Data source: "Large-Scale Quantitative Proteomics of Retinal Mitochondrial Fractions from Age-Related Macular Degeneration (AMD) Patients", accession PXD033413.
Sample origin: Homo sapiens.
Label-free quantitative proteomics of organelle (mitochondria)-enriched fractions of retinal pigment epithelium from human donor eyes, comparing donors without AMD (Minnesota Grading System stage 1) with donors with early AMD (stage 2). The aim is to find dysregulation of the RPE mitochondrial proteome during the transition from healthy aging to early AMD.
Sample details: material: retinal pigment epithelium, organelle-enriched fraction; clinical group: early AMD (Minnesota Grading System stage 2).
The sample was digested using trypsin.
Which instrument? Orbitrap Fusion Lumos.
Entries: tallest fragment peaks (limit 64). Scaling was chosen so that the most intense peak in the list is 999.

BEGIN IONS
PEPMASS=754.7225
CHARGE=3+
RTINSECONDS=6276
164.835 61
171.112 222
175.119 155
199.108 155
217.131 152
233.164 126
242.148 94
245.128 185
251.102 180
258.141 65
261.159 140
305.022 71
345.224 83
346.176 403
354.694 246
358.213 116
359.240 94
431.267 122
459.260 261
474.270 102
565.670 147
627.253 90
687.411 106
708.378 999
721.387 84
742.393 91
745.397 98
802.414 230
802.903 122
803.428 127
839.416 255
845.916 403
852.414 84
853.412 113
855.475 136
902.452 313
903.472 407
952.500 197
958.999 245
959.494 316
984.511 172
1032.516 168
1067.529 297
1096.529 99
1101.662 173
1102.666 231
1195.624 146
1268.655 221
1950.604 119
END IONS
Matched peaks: 175.119 y1+, 359.240 y3+, 474.270 y4+, 708.378 y6+, 354.694 y6++, 839.416 y7+, 952.500 y8+, 845.916 y15++, 902.452 y16++, 958.999 y17++, 1032.516 y18++, 199.108 b2+, 346.176 b3+, 459.260 b4+, 1067.529 b10+, 1195.624 b11+, 171.112 a2+, 431.267 a4+, 217.131 internal-PF-CO, 233.164 internal-FL-CO, 245.128 internal-PF, 251.102 internal-SY, 261.159 internal-FL, 358.213 internal-PFL, 959.494 y17++ isotope
Top hit: TPFLLSGTSYKDLMPHDLAR (99%)
Formula: C102H160N26O30S; Calculated monoisotopic mass: 2261.1514 Da; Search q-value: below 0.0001; Source protein: Trifunctional enzyme subunit beta, mitochondrial (HADHB, P55084); Position in protein: 62-81; Neutral mass: 2261.146 Da; Order not fixed by the main ion series: T1-P2, S6-Y10, P15-H16, L18-A19